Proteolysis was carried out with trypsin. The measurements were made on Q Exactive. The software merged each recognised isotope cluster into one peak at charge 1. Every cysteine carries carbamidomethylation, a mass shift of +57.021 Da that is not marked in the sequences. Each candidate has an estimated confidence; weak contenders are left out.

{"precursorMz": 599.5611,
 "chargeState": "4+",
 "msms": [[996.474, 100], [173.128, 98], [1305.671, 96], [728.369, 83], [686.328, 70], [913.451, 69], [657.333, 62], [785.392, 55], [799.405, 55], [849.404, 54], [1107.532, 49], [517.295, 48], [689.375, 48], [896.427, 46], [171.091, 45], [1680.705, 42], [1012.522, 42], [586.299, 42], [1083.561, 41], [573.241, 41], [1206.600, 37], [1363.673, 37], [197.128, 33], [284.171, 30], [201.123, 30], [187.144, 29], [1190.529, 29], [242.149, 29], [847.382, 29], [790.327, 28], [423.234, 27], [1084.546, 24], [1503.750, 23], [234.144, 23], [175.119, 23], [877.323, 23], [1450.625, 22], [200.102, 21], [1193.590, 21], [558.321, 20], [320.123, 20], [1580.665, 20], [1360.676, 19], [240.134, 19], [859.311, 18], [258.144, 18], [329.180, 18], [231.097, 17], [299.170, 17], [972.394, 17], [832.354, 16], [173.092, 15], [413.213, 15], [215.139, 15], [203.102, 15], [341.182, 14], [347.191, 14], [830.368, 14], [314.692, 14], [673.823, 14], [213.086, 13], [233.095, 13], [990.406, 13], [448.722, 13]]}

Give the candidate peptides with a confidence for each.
{"TALHYAAAQGSLQAVQVLCEHK": 0.99}

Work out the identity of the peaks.
- y2+, 284.17
- y3+, 413.21
- y4+, 573.24
- y5+, 686.33
- y6+, 785.39
- y7+, 913.45
- y8+, 1012.52
- y9+, 1083.56
- b2+, 173.09
- b4+, 423.23
- b5+, 586.30
- b6+, 657.33
- b7+, 728.37
- b8+, 799.41
- y7-NH3+, 896.43
- y7-NH3++, 448.72
- internal GSL-H2O, 240.13
- internal GSL, 258.14
- internal QAV, 299.17
- internal SLQ, 329.18

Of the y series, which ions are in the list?
y2, y3, y4, y5, y6, y7, y8 and y9.

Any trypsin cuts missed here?
Zero missed sites.

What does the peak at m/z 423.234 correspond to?
m/z 423.234 is due to b4+, that is, the first 4 residues (TALH), charge 1+.

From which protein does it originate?
Ankycorbin (Rai14, Q5U312), residues 121 to 142.